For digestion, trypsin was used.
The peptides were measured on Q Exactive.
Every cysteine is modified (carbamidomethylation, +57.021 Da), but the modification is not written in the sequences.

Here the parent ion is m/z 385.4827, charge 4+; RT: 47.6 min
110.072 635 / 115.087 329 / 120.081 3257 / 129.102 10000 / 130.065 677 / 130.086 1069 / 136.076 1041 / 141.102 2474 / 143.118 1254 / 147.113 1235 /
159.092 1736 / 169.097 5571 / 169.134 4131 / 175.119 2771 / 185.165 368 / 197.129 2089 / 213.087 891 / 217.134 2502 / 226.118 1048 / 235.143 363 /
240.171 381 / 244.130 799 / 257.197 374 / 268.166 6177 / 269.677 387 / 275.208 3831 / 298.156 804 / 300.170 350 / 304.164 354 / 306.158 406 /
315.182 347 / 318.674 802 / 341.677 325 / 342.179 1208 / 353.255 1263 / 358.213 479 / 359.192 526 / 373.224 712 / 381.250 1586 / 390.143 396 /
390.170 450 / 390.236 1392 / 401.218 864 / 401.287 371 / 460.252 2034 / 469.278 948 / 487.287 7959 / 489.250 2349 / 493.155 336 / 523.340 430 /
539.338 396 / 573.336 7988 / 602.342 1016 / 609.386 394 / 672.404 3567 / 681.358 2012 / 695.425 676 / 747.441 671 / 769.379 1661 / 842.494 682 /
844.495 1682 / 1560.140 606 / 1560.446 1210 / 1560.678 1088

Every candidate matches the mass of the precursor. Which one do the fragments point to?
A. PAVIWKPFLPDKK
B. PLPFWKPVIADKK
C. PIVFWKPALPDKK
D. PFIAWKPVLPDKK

A, that is, PAVIWKPFLPDKK. Ion types: b and y; matched: 10 for A, 3 for B, 4 for C and 5 for D.

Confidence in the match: 99%
Explained peaks: 120.081 F immonium, 129.102 y1-H2O, 130.086 y1-NH3, 141.102 a2, 147.113 y1, 159.092 W immonium, 169.097 b2, 235.143 y4-H2O^2, 240.171 a3, 257.197 y2-H2O, 268.166 b3, 275.208 y2, 353.255 a4, 358.213 int(PFL), 373.224 int(KPF), 381.250 b4, 390.236 y3, 469.278 y4-H2O, 487.287 y4, 695.425 b6, 747.441 y6, 844.495 y7